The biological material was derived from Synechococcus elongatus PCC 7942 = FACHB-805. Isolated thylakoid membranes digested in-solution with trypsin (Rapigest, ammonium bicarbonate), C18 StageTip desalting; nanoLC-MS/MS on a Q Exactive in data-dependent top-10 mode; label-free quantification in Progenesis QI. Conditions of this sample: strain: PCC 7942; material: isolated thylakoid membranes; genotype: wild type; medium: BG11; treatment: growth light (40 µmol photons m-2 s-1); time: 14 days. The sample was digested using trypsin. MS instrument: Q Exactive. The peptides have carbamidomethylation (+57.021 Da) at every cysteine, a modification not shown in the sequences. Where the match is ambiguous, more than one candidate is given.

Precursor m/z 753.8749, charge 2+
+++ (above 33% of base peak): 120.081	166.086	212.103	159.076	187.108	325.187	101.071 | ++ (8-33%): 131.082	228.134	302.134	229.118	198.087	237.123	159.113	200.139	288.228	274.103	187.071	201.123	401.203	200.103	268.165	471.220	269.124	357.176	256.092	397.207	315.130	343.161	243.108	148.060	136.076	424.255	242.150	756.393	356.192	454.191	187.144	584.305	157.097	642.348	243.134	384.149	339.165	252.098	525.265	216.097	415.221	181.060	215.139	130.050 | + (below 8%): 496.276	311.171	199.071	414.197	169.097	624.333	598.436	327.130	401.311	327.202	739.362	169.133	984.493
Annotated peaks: 166.086 (y1 +F) | 237.123 (y2 +A) | 187.108 (b2 +VS) | 401.203 (b4 +VD) | 642.348 (b6 +LQ) | 756.393 (b7 +N) | 984.493 (b9 +ID) | 169.097 (b2-H2O) | 268.165 (b3-H2O) | 496.276 (b5-H2O) | 624.333 (b6-H2O) | 739.362 (b7-NH3) | 159.113 (a2) | 302.134 (int. SVD) | 315.130 (int. DAQ) | 343.161 (int. NID) | 356.192 (int. LQN) | 357.176 (int. DLQ) | 414.197 (int. NIDA) | 415.221 (int. SVDL) | 471.220 (int. DLQN) | 101.071 (imm Q) | 120.081 (imm F)
Putative peptide: VSVDLQNIDAQSAF (confidence 99%)
Modifications: none
Formula: C65H103N17O24
Theoretical neutral mass: 1505.7362 Da
Precursor mass error: -0.6 ppm
Bond coverage: 7 of 13
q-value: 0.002
Observed mass: 1505.735 Da
Cleavage: one end was not made by the enzyme
Order not shown by the fragments: V1-S2, V3-D4, L5-Q6, I8-D9, A10-S12